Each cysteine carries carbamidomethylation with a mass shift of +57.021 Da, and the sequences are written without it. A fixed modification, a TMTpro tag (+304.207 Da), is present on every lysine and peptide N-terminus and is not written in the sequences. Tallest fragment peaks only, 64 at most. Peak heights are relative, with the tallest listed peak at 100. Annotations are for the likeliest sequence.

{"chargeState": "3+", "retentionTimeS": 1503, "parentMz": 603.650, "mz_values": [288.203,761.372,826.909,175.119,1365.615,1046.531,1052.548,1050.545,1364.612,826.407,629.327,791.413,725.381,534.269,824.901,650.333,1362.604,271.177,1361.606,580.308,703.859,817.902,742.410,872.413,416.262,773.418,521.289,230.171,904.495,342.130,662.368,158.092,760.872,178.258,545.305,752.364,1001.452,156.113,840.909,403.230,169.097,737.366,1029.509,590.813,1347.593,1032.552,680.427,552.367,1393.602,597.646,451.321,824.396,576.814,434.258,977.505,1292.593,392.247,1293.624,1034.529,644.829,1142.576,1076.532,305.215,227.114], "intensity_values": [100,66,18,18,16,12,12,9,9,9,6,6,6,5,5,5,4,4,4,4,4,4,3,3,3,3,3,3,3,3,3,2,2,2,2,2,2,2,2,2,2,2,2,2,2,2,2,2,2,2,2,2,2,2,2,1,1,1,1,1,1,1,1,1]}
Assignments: 158.09 -> y1-NH3+, 175.12 -> y1+, 271.18 -> y2-NH3+, 288.20 -> y2+, 305.22 -> cleaved tag, 342.13 -> int(PED), 392.25 -> b1+, 403.23 -> y3+, 521.29 -> b2+, 534.27 -> b7++, 580.31 -> y10++, 590.81 -> b8++, 597.65 -> parent-H2O+++, 629.33 -> y5+, 644.83 -> y11++, 650.33 -> b3+, 703.86 -> b10++, 725.38 -> y6-NH3+, 737.37 -> b4+, 742.41 -> y6+, 752.36 -> b11-H2O++, 761.37 -> b11++, 824.40 -> b5+, 1142.58 -> y10-NH3+
Proposed peptide: SEESSSRLPEDIR
How sure: firm, 99%
Source protein: Cytoskeleton-associated protein 4 (Ckap4, Q8BMK4)
Residues: 339-351
Taxon: Mus musculus
Observed mass: 1807.928 Da

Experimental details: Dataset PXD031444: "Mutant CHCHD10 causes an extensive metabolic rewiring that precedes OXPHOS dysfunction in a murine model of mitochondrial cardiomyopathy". Sampled organism(s): Mus musculus. Protease used: trypsin. Instrument and fragmentation method: Orbitrap Fusion Lumos, HCD.